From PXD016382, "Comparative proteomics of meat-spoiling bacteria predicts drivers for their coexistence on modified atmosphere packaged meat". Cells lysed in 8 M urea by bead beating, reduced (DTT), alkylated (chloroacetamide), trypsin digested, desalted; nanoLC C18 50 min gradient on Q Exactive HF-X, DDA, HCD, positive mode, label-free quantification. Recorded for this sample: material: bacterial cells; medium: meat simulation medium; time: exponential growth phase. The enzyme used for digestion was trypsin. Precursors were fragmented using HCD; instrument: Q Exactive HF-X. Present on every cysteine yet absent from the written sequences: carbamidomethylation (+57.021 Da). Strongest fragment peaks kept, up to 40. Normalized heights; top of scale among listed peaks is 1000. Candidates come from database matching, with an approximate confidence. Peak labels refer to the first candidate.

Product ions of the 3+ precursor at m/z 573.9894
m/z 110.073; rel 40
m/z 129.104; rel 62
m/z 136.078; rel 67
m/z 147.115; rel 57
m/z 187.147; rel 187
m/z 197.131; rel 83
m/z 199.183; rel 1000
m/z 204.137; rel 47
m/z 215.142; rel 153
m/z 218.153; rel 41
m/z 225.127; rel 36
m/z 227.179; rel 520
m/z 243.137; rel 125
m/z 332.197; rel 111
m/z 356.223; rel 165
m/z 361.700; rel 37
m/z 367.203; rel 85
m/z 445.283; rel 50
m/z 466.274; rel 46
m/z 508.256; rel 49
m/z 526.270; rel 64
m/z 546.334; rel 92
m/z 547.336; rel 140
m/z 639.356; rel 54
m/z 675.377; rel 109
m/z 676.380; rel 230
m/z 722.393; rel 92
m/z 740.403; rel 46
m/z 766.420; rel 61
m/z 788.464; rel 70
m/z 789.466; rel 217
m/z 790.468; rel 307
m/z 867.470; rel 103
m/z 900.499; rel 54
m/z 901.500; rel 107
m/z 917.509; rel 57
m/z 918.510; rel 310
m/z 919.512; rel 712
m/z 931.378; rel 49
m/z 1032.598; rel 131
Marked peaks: 147.115: y1 | 204.137: y2 | 367.203: y3 | 466.274: y4 | 766.420: y7 | 867.470: y8 | 526.270: b5 | 639.356: b6 | 740.403: b7 | 129.104: y1-H2O | 225.127: y4-NH3++ | 508.256: b5-H2O | 722.393: b7-H2O | 361.700: b7-H2O++ | 110.073: H immonium | 136.078: Y immonium
Possible identities:
  HTTSVLTITSNVVYGK 90%
Molecular formula: C76H126N20O25; Mass error: +15.1 ppm; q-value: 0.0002; Order not shown by the fragments: H1-V5, S10-V12